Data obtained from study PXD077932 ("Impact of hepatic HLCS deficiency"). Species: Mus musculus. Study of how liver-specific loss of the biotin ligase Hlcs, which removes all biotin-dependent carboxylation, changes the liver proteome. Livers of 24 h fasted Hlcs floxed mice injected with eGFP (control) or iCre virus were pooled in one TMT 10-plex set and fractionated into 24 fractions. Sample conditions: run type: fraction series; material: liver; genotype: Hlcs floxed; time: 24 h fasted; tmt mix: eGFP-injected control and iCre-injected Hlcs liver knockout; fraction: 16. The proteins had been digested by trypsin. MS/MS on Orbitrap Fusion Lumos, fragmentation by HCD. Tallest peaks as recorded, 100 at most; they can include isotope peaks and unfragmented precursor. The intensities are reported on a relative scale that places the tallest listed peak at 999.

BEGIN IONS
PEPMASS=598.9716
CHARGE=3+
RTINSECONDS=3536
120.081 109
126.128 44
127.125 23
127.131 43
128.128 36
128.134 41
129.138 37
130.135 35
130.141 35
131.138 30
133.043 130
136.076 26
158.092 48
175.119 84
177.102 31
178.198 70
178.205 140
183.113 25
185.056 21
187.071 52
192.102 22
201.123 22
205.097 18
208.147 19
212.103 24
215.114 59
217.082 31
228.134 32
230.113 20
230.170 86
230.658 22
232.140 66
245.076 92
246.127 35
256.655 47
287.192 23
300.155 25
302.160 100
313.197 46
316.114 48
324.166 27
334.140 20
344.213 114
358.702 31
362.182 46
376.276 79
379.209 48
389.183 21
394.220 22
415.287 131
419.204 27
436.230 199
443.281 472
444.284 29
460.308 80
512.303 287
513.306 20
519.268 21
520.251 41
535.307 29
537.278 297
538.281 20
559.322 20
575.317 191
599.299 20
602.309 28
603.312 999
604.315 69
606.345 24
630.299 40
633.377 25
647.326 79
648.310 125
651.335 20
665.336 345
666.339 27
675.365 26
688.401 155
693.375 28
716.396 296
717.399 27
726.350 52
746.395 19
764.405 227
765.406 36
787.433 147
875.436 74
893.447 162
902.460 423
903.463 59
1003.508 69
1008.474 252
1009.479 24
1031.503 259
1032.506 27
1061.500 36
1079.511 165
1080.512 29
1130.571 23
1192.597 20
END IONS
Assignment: [+229.1629]-GGVC[+57.0215]IADEVQTGFGR - very strong
Modified residues: a TMT 6/10/11-plex tag on the N-terminus and carbamidomethylation on C4
Explained intensity: 84%
Protein match: Alanine--glyoxylate aminotransferase 2, mitochondrial (Agxt2, Q3UEG6)
Protein's organism: Mus musculus
Observed mass: 1793.893 Da
Fragment annotation: {"603.31": "b4", "443.28": "b3", "902.46": "b7", "665.34": "y6", "537.28": "y5", "716.40": "b5", "1031.50": "b8", "1008.47": "y9", "764.41": "y7", "436.23": "y4", "575.32": "a4", "1079.51": "y10", "893.45": "y8", "688.40": "a5", "787.43": "b6", "415.29": "a3", "133.04": "imm C(cam)", "648.31": "y6-17", "344.21": "b2", "120.08": "imm F", "245.08": "int(DE)", "230.17": "intact tag", "175.12": "y1", "647.33": "y6-18", "875.44": "y8-18", "604.32": "b4 iso1", "1003.51": "a8", "232.14": "y2", "903.46": "b7 iso1", "215.11": "y2-17", "726.35": "y13^2", "187.07": "int(AD)", "379.21": "y3", "158.09": "y1-17", "316.11": "int(ADE)", "362.18": "y3-17", "126.13": "reporter", "127.13": "reporter", "128.13": "reporter", "520.25": "y5-17", "129.14": "reporter", "1061.50": "y10-18", "128.13": "reporter", "765.41": "y7 iso1", "130.14": "reporter", "130.14": "reporter", "228.13": "int(VQ)", "217.08": "int(DE-28)", "177.10": "int(GF-28)", "131.14": "reporter", "444.28": "b3 iso1", "1080.51": "y10 iso1", "717.40": "b5 iso1", "666.34": "y6 iso1", "419.20": "y4-17", "324.17": "y6-18^2", "1032.51": "b8 iso1", "300.16": "int(IAD)", "212.10": "int(QT-18)", "1009.48": "y9 iso1", "1130.57": "b9", "127.13": "reporter", "287.19": "b1", "519.27": "y5-18", "538.28": "y5 iso1", "1192.60": "y11", "230.11": "int(QT)", "746.40": "y7-18", "205.10": "int(GF)"}